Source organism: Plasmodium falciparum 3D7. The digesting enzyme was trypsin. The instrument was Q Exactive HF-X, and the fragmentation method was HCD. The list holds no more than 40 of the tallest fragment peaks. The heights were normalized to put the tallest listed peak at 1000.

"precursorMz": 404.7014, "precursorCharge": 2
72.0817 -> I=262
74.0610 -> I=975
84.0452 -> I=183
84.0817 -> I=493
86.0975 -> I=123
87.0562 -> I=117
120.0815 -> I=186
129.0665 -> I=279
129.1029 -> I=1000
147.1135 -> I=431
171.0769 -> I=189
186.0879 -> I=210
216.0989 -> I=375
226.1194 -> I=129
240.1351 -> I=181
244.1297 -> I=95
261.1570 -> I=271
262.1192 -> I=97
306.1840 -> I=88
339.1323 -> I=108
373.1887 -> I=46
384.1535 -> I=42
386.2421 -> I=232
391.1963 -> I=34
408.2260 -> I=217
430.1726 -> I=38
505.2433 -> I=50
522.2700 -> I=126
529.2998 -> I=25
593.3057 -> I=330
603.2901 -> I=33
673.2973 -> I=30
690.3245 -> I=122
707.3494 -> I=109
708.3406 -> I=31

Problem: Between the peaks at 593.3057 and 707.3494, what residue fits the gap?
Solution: The step is 114.0437; asparagine (N) has residue mass 114.0429 and matches it.

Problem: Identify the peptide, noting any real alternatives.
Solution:
- TNANFNK (confident, 99%)

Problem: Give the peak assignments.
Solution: [(74.0610, "a1"), (84.0817, "imm K-NH3"), (87.0562, "imm N"), (120.0815, "imm F"), (129.1029, "y1-H2O"), (147.1135, "y1"), (186.0879, "int. NA"), (216.0989, "b2"), (244.1297, "y2-NH3"), (261.1570, "y2"), (262.1192, "int. NF"), (384.1535, "b4-NH3"), (391.1963, "y3-NH3"), (408.2260, "y3"), (505.2433, "y4-NH3"), (522.2700, "y4"), (593.3057, "y5"), (690.3245, "y6-NH3"), (707.3494, "y6")]

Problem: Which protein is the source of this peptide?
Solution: 60S ribosomal protein L18-2, putative (PF3D7_1341300, C0H5G3), residues 40 to 46.